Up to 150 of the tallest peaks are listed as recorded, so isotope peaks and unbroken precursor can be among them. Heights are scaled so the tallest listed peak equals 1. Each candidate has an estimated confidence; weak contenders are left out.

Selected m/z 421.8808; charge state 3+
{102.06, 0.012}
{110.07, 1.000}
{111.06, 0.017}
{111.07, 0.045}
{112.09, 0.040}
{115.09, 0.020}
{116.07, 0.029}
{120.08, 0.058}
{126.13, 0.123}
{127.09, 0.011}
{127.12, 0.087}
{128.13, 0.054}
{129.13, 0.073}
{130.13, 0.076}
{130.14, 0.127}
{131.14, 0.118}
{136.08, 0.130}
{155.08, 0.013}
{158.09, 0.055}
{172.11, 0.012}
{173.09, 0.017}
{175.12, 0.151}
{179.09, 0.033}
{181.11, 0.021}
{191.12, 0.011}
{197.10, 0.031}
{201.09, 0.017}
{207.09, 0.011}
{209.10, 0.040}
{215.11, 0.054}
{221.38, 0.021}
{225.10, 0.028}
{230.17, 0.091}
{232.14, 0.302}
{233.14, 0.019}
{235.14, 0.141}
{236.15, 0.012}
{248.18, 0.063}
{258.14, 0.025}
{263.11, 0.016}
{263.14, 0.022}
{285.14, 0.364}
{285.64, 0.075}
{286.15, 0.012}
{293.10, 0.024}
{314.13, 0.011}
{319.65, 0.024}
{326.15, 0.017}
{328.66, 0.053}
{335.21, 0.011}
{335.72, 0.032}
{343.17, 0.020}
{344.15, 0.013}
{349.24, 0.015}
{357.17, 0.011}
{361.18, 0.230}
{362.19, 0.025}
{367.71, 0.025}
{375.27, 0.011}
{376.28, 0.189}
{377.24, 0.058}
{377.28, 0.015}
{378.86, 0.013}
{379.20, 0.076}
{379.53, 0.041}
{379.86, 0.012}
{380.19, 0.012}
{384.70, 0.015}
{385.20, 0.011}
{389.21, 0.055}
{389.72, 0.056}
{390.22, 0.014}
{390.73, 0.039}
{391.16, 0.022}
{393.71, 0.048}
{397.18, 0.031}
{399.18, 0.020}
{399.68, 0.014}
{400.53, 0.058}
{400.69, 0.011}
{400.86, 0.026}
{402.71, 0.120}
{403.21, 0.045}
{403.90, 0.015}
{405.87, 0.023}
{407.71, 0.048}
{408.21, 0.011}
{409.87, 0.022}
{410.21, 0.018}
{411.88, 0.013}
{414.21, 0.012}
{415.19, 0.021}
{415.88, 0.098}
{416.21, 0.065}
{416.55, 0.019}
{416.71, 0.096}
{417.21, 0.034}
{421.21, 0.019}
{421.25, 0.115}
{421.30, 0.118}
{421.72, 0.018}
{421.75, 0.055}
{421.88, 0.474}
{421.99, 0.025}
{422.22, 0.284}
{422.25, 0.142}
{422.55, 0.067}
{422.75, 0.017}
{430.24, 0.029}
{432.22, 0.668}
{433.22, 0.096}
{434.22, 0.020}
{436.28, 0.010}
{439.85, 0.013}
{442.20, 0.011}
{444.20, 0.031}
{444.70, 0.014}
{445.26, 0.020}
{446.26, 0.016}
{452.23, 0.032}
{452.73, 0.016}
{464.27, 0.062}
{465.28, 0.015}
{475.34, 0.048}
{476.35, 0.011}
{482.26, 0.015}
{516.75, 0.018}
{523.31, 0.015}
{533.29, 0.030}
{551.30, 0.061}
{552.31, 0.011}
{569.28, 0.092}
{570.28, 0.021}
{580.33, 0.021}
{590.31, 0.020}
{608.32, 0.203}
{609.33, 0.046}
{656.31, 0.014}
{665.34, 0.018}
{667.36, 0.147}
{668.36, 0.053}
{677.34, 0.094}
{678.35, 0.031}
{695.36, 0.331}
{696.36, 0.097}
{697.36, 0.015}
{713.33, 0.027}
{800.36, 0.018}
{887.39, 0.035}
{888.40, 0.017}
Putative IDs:
* (tmt)-FSSGSHAEGR - 99%
Modified residues: a TMT 6/10/11-plex tag on the N-terminus
Theoretical neutral mass: 1262.6207 Da
Explained intensity: 75%
Bond coverage: 9 of 9
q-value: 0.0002
Protein match: Adenylyl-sulfate reductase subunit alpha (DQK91_00230, A0A6P1ZPA3)
Location: 471-480
Taxon: Oceanidesulfovibrio marinus
Annotation: 110.07 -> H immonium; 432.22 -> y4; 421.88 -> prec^3; 285.14 -> y5^2; 695.36 -> b5; 232.14 -> y2; 422.22 -> prec^3 13C; 361.18 -> y3; 608.32 -> b4; 175.12 -> y1; 667.36 -> a5; 130.14 -> reporter ion; 126.13 -> reporter ion; 131.14 -> reporter ion; 415.88 -> prec-18^3; 696.36 -> b5 13C; 416.71 -> b6^2; 433.22 -> y4 13C; 677.34 -> b5-18; 569.28 -> y5; 230.17 -> whole tag; 127.12 -> reporter ion; 130.13 -> reporter ion; 285.64 -> y5^2 13C; 129.13 -> reporter ion; 422.55 -> prec^3 13C2; 416.21 -> prec-18^3 13C; 464.27 -> b2; 551.30 -> b3; 377.24 -> b1; 120.08 -> F immonium; 158.09 -> y1-17; 215.11 -> y2-17; 128.13 -> reporter ion; 668.36 -> a5 13C; 328.66 -> y6^2; 407.71 -> b6-18^2; 609.33 -> b4 13C; 111.07 -> H immonium 13C; 209.10 -> HA internal; 112.09 -> R-17 immonium; 887.39 -> y9; 417.21 -> b6^2 13C; 452.23 -> b7^2; 197.10 -> SH-28 internal; 678.35 -> b5-18 13C; 444.20 -> y9^2; 533.29 -> b3-18; 225.10 -> SH internal; 713.33 -> y7; 362.19 -> y3 13C; 319.65 -> y6-18^2; 181.11 -> HA-28 internal; 580.33 -> a4; 415.19 -> y4-17; 570.28 -> y5 13C; 434.22 -> y4 13C2; 590.31 -> b4-18; 343.17 -> y3-18; 416.55 -> prec-18^3 13C2; 233.14 -> y2 13C; 516.75 -> b8^2; 800.36 -> y8; 201.09 -> AE internal; 173.09 -> AE-28 internal; 888.40 -> y9 13C; 452.73 -> b7^2 13C; 349.24 -> a1; 523.31 -> a3; 697.36 -> b5 13C2; 465.28 -> b2 13C; 656.31 -> y6; 444.70 -> y9^2 13C; 344.15 -> y3-17; 102.06 -> E immonium; 286.15 -> y5^2 13C2; 414.21 -> y4-18; 207.09 -> SH-18 internal; 357.17 -> y7^2; 408.21 -> b6-18^2 13C; 552.31 -> b3 13C; 436.28 -> a2

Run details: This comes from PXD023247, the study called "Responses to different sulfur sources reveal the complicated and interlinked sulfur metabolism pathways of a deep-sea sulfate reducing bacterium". Source organism: Oceanidesulfovibrio marinus. Conditions of this sample: run type: fraction series; strain: CS1; material: cells. The protease here was trypsin. Fragmentation was carried out by HCD, with Q Exactive Plus as the instrument.